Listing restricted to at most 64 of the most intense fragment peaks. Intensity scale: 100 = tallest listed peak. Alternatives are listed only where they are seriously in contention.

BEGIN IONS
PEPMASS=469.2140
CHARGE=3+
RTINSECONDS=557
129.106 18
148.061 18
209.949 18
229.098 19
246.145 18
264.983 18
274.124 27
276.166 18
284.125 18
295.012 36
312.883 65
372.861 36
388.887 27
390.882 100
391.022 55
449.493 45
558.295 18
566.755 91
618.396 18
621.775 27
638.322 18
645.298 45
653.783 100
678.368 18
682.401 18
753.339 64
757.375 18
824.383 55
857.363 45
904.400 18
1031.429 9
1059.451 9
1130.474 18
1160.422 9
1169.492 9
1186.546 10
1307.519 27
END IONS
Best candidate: VC[+71.0371]DLM[+15.9949]AHMAAKE, probability 0.85 or VC[+71.0371]DLMAHM[+15.9949]AAKE, probability 0.10 or VC[+71.0371]DLMAHMASKE, probability 0.05
Molecular formula: C57H96N16O19S3; Share of listed intensity explained: 29%; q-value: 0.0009; Order not fixed by the main ion series: D3-L4, A6-H7, M8-A9
Fragment ions (first sequence):
| m/z | ion |
|---|---|
| 148.061 | y1 |
| 757.375 | y7 |
| 904.400 | y8 |
| 566.755 | y10++ |
| 653.783 | y11++ |
| 274.124 | b2 |
| 857.363 | b7 |
| 1059.451 | b9 |
| 1130.474 | b10 |

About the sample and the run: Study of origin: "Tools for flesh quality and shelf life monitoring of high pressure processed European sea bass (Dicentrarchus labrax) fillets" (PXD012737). organism=Dicentrarchus labrax. The study tests how high pressure processing (600 MPa, 25 °C, 5 min) affects the quality and shelf life of European sea bass fillets stored at 2 °C, compared with unprocessed control fillets. Label-free SWATH-MS proteomics was run on pooled myofibrillar and sarcoplasmic protein extracts from control and processed fillets after short-term and long-term storage. Sample conditions: run type: pooled QC. Protease: trypsin. MS used: TripleTOF 5600.